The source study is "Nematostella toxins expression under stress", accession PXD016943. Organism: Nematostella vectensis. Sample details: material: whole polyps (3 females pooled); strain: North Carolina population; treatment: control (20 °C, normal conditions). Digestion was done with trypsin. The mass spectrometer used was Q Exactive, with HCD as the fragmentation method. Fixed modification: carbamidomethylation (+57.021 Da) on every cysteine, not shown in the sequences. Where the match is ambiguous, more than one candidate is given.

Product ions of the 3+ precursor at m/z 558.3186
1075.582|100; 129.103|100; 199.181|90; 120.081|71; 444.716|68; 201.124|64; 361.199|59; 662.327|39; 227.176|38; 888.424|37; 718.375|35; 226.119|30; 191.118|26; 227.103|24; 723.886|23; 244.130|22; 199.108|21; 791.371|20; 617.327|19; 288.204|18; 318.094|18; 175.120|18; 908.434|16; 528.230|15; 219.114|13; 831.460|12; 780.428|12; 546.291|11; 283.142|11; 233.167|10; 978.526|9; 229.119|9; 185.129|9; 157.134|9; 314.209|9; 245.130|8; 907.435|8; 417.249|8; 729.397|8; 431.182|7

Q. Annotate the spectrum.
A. {"y1": 175.12, "y2": 288.20, "y3": 417.25, "y4": 546.29, "y5": 617.33, "y6": 718.38, "y7": 831.46, "y8": 978.53, "y9": 1075.58, "y13++": 723.89, "y14++": 780.43, "b2": 227.18, "a2": 199.18, "int(LA-CO)": 157.13, "int(LA)": 185.13, "int(DK)": 244.13, "int(PF)": 245.13, "immonium F": 120.08}

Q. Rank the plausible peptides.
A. ILAGDKPFITAEELR (prob. 0.99)